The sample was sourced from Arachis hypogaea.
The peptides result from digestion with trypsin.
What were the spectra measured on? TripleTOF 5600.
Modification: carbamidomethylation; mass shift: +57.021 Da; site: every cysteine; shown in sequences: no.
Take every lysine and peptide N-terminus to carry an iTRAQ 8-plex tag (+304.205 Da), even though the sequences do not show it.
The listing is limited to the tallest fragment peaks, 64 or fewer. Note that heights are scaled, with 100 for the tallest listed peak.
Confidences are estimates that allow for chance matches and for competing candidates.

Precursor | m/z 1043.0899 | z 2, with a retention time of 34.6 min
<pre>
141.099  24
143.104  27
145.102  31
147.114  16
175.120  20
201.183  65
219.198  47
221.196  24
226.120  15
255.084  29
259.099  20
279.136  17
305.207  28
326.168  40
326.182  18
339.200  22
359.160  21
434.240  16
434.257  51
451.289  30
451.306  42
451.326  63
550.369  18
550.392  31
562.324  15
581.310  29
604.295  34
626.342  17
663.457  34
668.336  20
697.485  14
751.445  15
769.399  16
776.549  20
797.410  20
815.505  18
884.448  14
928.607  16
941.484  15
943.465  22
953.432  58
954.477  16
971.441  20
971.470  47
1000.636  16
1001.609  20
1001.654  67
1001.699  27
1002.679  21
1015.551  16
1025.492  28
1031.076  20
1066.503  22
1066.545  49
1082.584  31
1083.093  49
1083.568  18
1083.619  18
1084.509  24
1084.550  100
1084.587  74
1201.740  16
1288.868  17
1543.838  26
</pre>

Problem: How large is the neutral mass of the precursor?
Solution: M = (m/z − 1.00728) × 2 = 2084.165 Da.

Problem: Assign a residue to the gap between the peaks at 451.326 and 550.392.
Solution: The residue mass of valine (V) is 99.068, which matches the gap of 99.066.

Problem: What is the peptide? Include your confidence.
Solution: EFSESSIPQLLVK, confident, 99%

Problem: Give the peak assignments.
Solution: 434.257 = b1+, 451.326 = y1+, 550.392 = y2+, 776.549 = y4+, 797.410 = b4+, 884.448 = b5+, 971.470 = b6+, 1001.654 = y6+, 1066.545 = b7-H2O+, 1084.550 = b7+

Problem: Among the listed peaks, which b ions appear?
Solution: b1, b4, b5, b6 and b7.

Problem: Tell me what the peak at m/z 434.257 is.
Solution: The ion observed at m/z 434.257 is b1+. It represents the first residue (E), charge 1+.

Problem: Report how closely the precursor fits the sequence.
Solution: The calculated m/z is 1043.1062, so the error is -15.6 ppm.